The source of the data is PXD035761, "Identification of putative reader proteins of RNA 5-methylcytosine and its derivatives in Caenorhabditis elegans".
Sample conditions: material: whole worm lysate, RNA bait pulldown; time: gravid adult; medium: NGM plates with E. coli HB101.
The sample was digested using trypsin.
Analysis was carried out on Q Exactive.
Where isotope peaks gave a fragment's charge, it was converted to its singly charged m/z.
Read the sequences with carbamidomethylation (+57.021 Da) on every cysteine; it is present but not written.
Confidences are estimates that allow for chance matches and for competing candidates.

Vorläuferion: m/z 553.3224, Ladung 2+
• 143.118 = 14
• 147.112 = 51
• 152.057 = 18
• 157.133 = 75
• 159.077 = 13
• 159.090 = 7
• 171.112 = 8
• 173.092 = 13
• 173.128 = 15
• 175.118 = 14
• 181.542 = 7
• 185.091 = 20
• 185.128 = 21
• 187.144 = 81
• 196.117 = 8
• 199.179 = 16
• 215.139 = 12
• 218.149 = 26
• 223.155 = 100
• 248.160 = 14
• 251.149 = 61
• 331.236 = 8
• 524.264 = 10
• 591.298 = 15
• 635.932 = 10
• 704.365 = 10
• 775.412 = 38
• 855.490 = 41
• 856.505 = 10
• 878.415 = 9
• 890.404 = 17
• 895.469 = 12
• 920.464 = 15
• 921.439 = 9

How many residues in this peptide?
Length: 10 residues.

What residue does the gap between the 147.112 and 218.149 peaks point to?
The separation is 71.037, consistent with alanine (A) at residue mass 71.037.

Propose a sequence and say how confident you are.
HINEPLAIAK 99%

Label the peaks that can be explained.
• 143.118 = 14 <unknown>
• 147.112 = 51 <y(1)>
• 152.057 = 18 <unknown>
• 157.133 = 75 <internal LA-CO>
• 159.077 = 13 <unknown>
• 159.090 = 7 <unknown>
• 171.112 = 8 <unknown>
• 173.092 = 13 <unknown>
• 173.128 = 15 <unknown>
• 175.118 = 14 <unknown>
• 181.542 = 7 <unknown>
• 185.091 = 20 <unknown>
• 185.128 = 21 <internal LA>
• 187.144 = 81 <unknown>
• 196.117 = 8 <unknown>
• 199.179 = 16 <unknown>
• 215.139 = 12 <unknown>
• 218.149 = 26 <y(2)>
• 223.155 = 100 <a(2)>
• 248.160 = 14 <unknown>
• 251.149 = 61 <b(2)>
• 331.236 = 8 <y(3)>
• 524.264 = 10 <unknown>
• 591.298 = 15 <b(5)>
• 635.932 = 10 <unknown>
• 704.365 = 10 <b(6)>
• 775.412 = 38 <b(7)>
• 855.490 = 41 <y(8)>
• 856.505 = 10 <unknown>
• 878.415 = 9 <unknown>
• 890.404 = 17 <unknown>
• 895.469 = 12 <unknown>
• 920.464 = 15 <unknown>
• 921.439 = 9 <unknown>

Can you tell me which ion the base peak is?
m/z 223.155 corresponds to a(2), i.e. the first 2 residues (HI), charge 1+, minus CO.

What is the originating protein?
glutamate synthase (NADH) (CELE_W07E11.1, K8F7V7), residues 854 to 863.